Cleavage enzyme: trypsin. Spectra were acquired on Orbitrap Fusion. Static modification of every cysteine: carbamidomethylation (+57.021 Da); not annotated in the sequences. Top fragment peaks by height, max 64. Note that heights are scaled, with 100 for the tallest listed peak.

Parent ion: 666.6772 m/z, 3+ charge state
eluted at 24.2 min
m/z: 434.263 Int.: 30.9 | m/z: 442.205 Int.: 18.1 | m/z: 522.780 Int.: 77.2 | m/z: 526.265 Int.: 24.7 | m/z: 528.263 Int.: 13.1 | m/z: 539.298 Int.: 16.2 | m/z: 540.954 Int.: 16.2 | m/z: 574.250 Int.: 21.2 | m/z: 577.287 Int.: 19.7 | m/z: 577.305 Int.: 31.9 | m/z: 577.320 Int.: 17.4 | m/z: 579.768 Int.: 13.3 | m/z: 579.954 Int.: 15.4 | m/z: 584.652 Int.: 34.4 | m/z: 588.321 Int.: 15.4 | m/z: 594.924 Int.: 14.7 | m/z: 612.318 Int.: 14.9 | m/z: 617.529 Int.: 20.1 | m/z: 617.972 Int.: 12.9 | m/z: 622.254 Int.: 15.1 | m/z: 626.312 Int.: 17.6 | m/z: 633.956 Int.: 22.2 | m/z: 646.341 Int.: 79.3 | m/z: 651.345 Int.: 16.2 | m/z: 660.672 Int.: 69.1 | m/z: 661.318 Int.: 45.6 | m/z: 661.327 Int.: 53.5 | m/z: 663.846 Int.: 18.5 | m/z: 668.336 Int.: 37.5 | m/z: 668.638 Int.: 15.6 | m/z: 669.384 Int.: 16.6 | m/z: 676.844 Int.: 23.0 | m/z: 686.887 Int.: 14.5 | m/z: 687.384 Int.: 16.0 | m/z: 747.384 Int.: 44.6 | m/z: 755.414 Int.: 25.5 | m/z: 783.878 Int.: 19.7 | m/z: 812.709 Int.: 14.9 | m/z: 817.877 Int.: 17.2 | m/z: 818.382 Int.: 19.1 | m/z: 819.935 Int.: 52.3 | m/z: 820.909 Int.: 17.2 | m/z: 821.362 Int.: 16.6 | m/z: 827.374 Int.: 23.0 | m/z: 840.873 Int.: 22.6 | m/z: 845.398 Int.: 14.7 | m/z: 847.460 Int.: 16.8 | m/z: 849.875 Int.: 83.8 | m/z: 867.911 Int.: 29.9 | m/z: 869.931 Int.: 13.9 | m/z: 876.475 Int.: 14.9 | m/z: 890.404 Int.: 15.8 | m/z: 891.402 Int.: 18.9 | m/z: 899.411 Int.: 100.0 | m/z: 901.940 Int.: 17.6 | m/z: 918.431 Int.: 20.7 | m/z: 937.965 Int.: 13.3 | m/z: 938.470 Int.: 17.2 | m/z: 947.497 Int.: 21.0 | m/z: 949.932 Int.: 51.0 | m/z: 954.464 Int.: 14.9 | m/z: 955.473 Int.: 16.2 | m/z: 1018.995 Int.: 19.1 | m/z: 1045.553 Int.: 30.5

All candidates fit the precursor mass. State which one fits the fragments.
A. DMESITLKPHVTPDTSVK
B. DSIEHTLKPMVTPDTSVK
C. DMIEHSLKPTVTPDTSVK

DMIEHSLKPTVTPDTSVK, choice C. Ion types: b and y; matched: 6 for A, 5 for B and 13 for C.

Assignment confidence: 99%
Explained peaks:
| m/z | ion |
|---|---|
| 434.26 | y4 |
| 522.78 | y10++ |
| 526.27 | b9++ |
| 584.65 | y16+++ |
| 626.31 | b11++ |
| 646.34 | y6 |
| 660.67 | parent-H2O+++ |
| 668.34 | b12-NH3++ |
| 676.84 | b12++ |
| 686.89 | y13++ |
| 687.38 | y13++ iso1 |
| 747.38 | y7 |
| 755.41 | y14++ |
| 819.94 | y15++ |
| 867.91 | b16-H2O++ |
| 876.48 | y16++ |
| 947.50 | y9 |
| 954.46 | b8 |
| 955.47 | b8 iso1 |